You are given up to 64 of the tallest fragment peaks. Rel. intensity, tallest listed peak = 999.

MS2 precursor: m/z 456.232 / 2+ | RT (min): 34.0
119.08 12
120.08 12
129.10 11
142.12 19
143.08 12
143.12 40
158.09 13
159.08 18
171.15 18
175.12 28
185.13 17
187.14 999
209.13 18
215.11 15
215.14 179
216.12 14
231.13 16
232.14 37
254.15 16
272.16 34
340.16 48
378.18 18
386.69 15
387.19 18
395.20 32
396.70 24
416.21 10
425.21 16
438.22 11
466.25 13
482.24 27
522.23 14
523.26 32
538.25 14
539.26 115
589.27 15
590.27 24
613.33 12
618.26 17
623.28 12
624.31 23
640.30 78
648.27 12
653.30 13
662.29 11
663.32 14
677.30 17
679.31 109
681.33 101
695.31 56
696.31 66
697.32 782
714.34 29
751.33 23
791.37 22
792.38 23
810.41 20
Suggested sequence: TIGTGSYGR [very high, 99%]
Modifications: none
Chemical formula: C38H62N12O14
Intensity explained: 77%
Bonds covered: 8 of 8
From protein: Serine/threonine-protein kinase Nek2 (NEK2, P51955)
Organism: Homo sapiens
Observed mass: 910.449 Da
Stretches of unproven order: none
Fragment matches:
* 187.14 = a2
* 697.32 = y7
* 215.14 = b2
* 539.26 = y5
* 679.31 = y7-H2O
* 640.30 = y6
* 340.16 = y7-H2O^2
* 232.14 = y2
* 272.16 = b3
* 395.20 = y3
* 175.12 = y1
* 482.24 = y4
* 396.70 = y8-H2O^2
* 810.41 = y8
* 378.18 = y3-NH3
* 159.08 = GT internal
* 254.15 = b3-H2O
* 215.11 = y2-NH3
* 522.23 = y5-NH3
* 158.09 = y1-NH3
* 623.28 = y6-NH3

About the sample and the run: Biological source: Homo sapiens. MS/MS fragmentation: HCD.